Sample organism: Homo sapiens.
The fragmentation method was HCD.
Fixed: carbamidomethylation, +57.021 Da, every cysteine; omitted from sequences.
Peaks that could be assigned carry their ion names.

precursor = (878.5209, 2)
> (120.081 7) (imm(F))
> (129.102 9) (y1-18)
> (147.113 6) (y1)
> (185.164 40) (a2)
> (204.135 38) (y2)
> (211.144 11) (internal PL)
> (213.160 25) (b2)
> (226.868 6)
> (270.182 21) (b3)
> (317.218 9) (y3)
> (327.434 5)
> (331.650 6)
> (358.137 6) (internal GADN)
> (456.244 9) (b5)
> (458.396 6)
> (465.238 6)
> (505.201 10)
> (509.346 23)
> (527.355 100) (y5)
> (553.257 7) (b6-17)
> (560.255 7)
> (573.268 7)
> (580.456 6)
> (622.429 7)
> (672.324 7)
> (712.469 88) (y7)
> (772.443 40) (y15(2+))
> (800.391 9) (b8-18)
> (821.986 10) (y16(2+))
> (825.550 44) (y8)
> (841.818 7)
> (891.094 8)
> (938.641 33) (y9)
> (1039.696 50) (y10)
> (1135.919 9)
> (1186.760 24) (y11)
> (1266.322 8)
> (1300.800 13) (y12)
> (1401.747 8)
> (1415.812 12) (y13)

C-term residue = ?
Lysine (K).

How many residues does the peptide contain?
Residues: 17.

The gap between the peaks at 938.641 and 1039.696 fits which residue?
A residue mass of 101.048, that of threonine (T), matches the observed gap of 101.055.

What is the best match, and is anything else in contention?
{"LVGADNFTLLGKPLLGK": "almost certain, 99%"}

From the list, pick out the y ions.
y1, y2, y3, y5, y7, y8, y9, y10, y11, y12, y13, y15 and y16.

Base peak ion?
The m/z 527.355 peak is y5, meaning the last 5 residues (PLLGK), charge 1+.